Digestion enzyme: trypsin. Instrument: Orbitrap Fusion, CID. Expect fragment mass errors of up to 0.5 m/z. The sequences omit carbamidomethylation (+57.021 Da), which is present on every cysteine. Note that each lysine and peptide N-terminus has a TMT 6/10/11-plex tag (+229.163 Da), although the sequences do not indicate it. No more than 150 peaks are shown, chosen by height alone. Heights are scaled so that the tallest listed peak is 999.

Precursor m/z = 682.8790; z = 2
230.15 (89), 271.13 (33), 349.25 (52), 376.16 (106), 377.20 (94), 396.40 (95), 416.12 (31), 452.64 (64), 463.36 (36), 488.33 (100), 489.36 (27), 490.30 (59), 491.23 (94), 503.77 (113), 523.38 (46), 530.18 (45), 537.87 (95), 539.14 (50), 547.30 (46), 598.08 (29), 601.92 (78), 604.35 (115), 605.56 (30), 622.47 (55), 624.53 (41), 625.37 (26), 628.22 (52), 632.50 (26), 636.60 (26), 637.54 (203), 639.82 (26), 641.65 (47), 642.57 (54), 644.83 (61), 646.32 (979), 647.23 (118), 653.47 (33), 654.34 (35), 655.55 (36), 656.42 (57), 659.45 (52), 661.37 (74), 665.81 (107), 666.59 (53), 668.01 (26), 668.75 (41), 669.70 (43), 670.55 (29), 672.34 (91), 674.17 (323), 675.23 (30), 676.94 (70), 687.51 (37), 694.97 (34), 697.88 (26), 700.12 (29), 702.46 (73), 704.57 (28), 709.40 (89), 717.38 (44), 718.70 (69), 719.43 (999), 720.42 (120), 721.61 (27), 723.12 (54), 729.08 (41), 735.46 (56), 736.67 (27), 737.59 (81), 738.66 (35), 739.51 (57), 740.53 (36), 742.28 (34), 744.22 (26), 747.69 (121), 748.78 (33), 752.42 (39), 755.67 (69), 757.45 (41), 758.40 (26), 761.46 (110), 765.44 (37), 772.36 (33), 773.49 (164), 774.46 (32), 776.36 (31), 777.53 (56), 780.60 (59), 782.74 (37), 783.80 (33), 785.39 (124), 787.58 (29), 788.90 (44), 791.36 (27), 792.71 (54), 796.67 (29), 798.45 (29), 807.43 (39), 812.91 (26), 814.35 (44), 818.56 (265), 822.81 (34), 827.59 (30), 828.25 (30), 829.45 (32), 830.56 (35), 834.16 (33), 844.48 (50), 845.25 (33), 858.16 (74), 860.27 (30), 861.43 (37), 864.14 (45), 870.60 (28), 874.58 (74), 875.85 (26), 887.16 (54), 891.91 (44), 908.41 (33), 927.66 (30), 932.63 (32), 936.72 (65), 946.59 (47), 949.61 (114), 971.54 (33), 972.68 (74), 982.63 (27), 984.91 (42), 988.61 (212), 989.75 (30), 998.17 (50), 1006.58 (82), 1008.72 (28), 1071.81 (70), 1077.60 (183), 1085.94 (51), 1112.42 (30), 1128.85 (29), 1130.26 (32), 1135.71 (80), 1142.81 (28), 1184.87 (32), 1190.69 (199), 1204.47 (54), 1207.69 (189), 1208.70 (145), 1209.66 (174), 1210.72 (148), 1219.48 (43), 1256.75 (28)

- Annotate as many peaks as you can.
  547.30 y5
646.32 y6
761.46 y7
874.58 y8
988.61 y9
491.23 b2
604.35 b3
719.43 b4
818.56 b5
949.61 b6
1006.58 b7
1077.60 b8
1190.69 b9
971.54 y9-NH3
702.46 b4-NH3
349.25 a1
463.36 a2
674.17 p-H2O++
647.23 y6 isotope
720.42 b4 isotope
989.75 y9 isotope

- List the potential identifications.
  - FNLDVMGALR, firm, 99%

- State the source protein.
  Integrin alpha-7 (ITGA7, Q13683), residues 34 to 43.

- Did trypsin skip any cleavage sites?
  It has none.

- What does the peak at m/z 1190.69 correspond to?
  Ion: b9. m/z: 1190.69. Corresponds to the first 9 residues (FNLDVMGAL), charge 1+.